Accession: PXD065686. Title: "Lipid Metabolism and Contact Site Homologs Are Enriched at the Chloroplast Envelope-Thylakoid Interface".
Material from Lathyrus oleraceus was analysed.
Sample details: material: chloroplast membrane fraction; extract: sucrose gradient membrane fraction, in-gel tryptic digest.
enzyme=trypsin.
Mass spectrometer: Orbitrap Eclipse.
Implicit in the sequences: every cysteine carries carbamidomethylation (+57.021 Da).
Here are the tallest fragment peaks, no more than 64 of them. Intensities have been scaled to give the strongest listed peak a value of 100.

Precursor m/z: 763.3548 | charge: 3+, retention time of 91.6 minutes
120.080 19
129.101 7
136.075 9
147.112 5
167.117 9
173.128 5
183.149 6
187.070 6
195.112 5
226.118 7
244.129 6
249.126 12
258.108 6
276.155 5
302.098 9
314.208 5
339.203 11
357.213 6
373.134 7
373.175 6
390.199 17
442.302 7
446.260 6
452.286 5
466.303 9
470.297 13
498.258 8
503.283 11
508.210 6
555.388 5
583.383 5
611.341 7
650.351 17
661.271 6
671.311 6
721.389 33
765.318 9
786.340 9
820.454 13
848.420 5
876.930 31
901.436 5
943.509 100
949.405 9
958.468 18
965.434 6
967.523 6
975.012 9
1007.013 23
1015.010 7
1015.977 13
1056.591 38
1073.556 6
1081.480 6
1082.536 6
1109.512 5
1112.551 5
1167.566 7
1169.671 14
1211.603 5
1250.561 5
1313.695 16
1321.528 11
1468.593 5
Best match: AGEDYGGGRDLDDFVAFINEK
Assignment confidence: very strong
Other possibilities: none found
Formula: C100H146N26O36
Calculated monoisotopic mass: 2287.0393 Da
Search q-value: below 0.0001
Protein: protein disulfide-isomerase (KIW84_064444, A0A9D4WBQ9)
Taxon: Pisum sativum
Observed mass: 2287.043 Da
Stretches of unproven order: A1-E3, G7-D13
Peak labels:
120.080 19 immonium F
129.101 7 y1-H2O
136.075 9 immonium Y
147.112 5 y1
167.117 9 ?
173.128 5 ?
183.149 6 ?
187.070 6 ?
195.112 5 ?
226.118 7 ?
244.129 6 ?
249.126 12 ?
258.108 6 b3
276.155 5 y2
302.098 9 internal GED
314.208 5 ?
339.203 11 ?
357.213 6 ?
373.134 7 b4
373.175 6 y3-NH3
390.199 17 y3
442.302 7 ?
446.260 6 ?
452.286 5 ?
466.303 9 ?
470.297 13 ?
498.258 8 ?
503.283 11 y4
508.210 6 ?
555.388 5 ?
583.383 5 ?
611.341 7 ?
650.351 17 y5
661.271 6 b13 2+
671.311 6 ?
721.389 33 y6
765.318 9 ?
786.340 9 ?
820.454 13 y7
848.420 5 y15 2+
876.930 31 y16 2+
901.436 5 ?
943.509 100 ?
949.405 9 ?
958.468 18 y17 2+
965.434 6 ?
967.523 6 y8
975.012 9 ?
1007.013 23 ?
1015.010 7 ?
1015.977 13 y18 2+
1056.591 38 ?
1073.556 6 ?
1081.480 6 ?
1082.536 6 ?
1109.512 5 ?
1112.551 5 ?
1167.566 7 ?
1169.671 14 ?
1211.603 5 ?
1250.561 5 ?
1313.695 16 ?
1321.528 11 b13
1468.593 5 b14
Probably co-isolated: GVSLLLPSDVVIADK, charge 2, m/z 763.45; its peaks: b3 at 244.129 | b4 at 357.213 | y4 at 446.260 | b5 at 470.297 | b6 at 583.383 | y9 at 943.509 | y10 at 1056.591 | y11 at 1169.671